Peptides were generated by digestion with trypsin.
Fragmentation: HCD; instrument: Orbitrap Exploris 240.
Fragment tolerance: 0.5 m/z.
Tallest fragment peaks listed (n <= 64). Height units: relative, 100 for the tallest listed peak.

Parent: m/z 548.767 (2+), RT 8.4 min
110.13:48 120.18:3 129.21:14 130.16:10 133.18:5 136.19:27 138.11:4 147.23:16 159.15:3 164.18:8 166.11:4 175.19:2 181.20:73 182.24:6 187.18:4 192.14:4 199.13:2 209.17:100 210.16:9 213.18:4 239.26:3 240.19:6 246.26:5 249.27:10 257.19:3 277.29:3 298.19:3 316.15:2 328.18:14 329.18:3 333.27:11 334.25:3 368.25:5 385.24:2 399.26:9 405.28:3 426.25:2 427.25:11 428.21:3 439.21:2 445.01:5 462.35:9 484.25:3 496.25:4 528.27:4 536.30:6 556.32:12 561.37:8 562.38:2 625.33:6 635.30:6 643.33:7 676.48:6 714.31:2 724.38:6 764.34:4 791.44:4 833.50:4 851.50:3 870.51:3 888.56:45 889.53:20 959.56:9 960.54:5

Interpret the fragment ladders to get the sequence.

The precursor's neutral mass is 1095.519 Da, given m/z 548.767 and charge 2+.

y series, read from the C-terminus, starting from water plus a proton (19.018):
y1 147.23: +128.21 = K/Q
y2 246.26: +99.03 = V
y3 333.27: +87.01 = S
y4 462.35: +129.08 = E
y5 561.37: +99.02 = V
y6 676.48: +115.11 = D
y7 791.44: +114.96 = D
y8 888.56: +97.12 = P
y9 959.56: +71.00 = A
Step from the last y ion to MH+: 136.97 = H

From a start of one proton (1.007), the b ions read from the N-terminal end:
b2 209.17: +208.16 = possibly A + H
b(n) 536.30: +327.13 = a gap, not read here
b(n) 635.30: +99.00 = V
b(n) 764.34: +129.04 = E
b(n) 851.50: +87.16 = S
Taking water and the last b ion from MH+ leaves 227.02 = possibly A + R, or K/Q + V, or L/I + N

The matching peptide is HAPDDVESVK; 1095.520 Da is its calculated mass. Caveat: nothing in these steps tells K from Q.

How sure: 0.99
Fragment matches: 209.17: b2 | 181.20: a2 | 888.56: y8 | 889.53: y8 iso1 | 147.23: y1 | 129.21: y1-H2O | 333.27: y3 | 959.56: y9 | 462.35: y4 | 561.37: y5 | 635.30: b6 | 676.48: y6 | 536.30: b5 | 960.54: y9 iso1 | 246.26: y2 | 791.44: y7 | 833.50: b8-H2O | 764.34: b7 | 851.50: b8 | 870.51: y8-H2O | 562.38: y5 iso1